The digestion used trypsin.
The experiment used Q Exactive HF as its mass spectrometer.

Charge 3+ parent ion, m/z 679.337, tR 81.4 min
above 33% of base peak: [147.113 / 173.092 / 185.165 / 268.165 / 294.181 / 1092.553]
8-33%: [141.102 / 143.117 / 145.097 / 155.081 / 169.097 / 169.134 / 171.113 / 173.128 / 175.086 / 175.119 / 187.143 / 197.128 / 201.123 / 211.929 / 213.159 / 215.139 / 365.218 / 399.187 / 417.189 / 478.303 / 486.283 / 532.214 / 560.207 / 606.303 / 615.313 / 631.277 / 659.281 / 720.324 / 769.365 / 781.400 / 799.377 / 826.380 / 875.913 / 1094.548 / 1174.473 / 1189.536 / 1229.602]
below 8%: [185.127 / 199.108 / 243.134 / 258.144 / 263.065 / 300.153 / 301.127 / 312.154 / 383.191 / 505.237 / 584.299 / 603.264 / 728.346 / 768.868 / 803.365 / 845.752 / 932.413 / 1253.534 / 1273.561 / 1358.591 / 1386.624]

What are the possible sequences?
ATLVDGSYHPVDSSELAFK
Confidence: 99%

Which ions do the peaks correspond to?
145.10 -> a2, 147.11 -> y1, 155.08 -> b2-H2O, 169.13 -> int(PV-CO), 173.09 -> b2, 185.13 -> int(LA), 185.17 -> int(LV-CO), 187.14 -> int(TL-CO), 197.13 -> int(PV), 213.16 -> int(LV), 215.14 -> int(TL), 243.13 -> int(EL), 268.17 -> b3-H2O, 294.18 -> y2, 301.13 -> int(YH), 312.15 -> int(PVD), 365.22 -> y3, 399.19 -> int(PVDS), 478.30 -> y4, 606.30 -> y11-H2O++, 615.31 -> y11++, 768.87 -> y14++, 781.40 -> y7, 826.38 -> y15++, 875.91 -> y16++, 1092.55 -> y10, 1229.60 -> y11

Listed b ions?
b2.